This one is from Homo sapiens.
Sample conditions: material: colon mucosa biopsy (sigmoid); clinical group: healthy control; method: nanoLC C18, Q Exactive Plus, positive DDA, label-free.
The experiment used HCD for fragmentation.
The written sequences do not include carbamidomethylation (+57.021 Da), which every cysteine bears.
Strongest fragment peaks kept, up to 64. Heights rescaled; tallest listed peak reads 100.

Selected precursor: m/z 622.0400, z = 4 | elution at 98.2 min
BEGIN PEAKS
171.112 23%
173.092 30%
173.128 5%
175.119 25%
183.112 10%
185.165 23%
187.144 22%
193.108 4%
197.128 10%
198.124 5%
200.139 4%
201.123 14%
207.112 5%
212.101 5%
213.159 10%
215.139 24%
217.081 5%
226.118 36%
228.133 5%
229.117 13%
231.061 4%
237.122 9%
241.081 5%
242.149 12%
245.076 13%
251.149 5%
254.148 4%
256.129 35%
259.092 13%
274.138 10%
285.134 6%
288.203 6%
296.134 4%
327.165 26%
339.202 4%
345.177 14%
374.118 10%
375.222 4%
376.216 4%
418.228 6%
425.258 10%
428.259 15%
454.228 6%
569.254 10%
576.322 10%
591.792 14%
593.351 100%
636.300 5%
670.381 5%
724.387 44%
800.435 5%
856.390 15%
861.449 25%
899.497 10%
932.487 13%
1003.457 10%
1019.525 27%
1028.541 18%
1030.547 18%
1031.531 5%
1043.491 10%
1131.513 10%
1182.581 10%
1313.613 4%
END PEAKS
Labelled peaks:
b2: 173.092
y1: 175.119
int. PQ-CO: 198.124
int. LD-CO: 201.123
int. DE-CO: 217.081
int. PQ: 226.118
int. LD: 229.117
int. DD: 231.061
int. EE-H2O: 241.081
int. QL: 242.149
int. DE: 245.076
int. HL: 251.149
b3-H2O: 256.129
int. EE: 259.092
b3: 274.138
y2: 288.203
int. SAH: 296.134
b4-H2O: 327.165
int. PQL: 339.202
b4: 345.177
int. DEE: 374.118
y3: 425.258
int. PQLD: 454.228
int. PQLDD: 569.254
y5-NH3: 576.322
y10++: 591.792
y5: 593.351
y6: 724.387
y7: 861.449
y8: 932.487
y9: 1019.525
y10: 1182.581
y11: 1313.613
Match: TATAPQLDDEEMYSAHMPAHLR at M+1 (prob. 0.90)
Modifications: none
Monoisotopic mass: 2483.1209 Da
Share of listed intensity explained: 64%
Cleavages seen: 13 of 21
Protein: Marginal zone B- and B1-cell-specific protein (MZB1, Q8WU39)
Position in protein: 28-49
Organism: Homo sapiens
Neutral mass: 2484.131 Da (M+1 peak)